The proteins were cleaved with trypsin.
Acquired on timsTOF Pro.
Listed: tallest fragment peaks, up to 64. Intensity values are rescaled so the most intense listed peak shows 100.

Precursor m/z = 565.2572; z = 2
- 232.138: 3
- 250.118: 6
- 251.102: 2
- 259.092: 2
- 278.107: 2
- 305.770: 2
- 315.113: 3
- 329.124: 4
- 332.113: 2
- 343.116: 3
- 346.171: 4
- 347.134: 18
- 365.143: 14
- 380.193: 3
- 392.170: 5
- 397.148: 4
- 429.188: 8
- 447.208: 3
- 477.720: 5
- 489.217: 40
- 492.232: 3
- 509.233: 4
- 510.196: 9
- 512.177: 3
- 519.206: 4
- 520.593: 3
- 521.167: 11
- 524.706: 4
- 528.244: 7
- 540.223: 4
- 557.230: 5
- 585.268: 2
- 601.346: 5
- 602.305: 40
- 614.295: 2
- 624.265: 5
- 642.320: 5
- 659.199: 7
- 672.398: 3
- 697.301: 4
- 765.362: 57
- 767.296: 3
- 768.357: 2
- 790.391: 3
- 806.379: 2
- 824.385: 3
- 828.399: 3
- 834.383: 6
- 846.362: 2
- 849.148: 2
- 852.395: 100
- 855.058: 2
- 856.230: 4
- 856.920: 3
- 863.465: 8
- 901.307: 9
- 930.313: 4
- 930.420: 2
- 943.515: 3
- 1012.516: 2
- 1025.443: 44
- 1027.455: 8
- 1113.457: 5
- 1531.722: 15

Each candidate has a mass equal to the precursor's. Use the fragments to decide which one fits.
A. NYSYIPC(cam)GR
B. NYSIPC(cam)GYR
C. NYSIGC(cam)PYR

A; NYSYIPC(cam)GR.

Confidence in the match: very strong, 99%
Fragment assignments: y2 (232.138) | y3 (392.170) | y4 (489.217) | y5 (602.305) | y6 (765.362) | y7 (852.395) | b2 (278.107) | b3 (365.143) | y5-NH3 (585.268) | y7-H2O (834.383) | b3-H2O (347.134) | b4-H2O (510.196) | b5-NH3 (624.265) | a2 (250.118) | int. YS (251.102)